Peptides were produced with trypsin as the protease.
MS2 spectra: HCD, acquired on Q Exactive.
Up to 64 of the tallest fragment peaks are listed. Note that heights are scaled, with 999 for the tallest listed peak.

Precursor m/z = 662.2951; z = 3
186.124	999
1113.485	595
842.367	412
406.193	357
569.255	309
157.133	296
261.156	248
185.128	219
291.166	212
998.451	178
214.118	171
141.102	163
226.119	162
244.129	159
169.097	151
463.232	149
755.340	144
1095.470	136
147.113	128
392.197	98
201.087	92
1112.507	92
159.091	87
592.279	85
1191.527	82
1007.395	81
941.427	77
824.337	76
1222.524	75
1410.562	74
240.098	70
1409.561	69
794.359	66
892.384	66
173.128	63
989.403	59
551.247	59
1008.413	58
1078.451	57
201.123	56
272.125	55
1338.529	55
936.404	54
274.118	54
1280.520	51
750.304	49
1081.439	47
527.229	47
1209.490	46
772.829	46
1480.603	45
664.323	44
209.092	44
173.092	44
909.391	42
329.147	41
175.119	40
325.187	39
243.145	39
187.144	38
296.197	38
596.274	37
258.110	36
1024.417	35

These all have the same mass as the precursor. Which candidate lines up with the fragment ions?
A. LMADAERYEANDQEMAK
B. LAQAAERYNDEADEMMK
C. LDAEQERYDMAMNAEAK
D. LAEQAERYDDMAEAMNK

Answer: D
Matches among the b and y ions: 2 for A, 3 for B, 2 for C and 12 for D.

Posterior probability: 99%
Ion assignments: 147.113 -> y1 | 157.133 -> a2 | 185.128 -> b2 | 243.145 -> y2-H2O | 244.129 -> y2-NH3 | 261.156 -> y2 | 272.125 -> int AEA | 329.147 -> int AEQ | 392.197 -> y3 | 463.232 -> y4 | 592.279 -> y5 | 596.274 -> b10^2+ | 794.359 -> y7 | 892.384 -> y15-NH3^2+ | 909.391 -> y8 | 936.404 -> y16^2+ | 1007.395 -> y9-NH3 | 1024.417 -> y9 | 1191.527 -> b10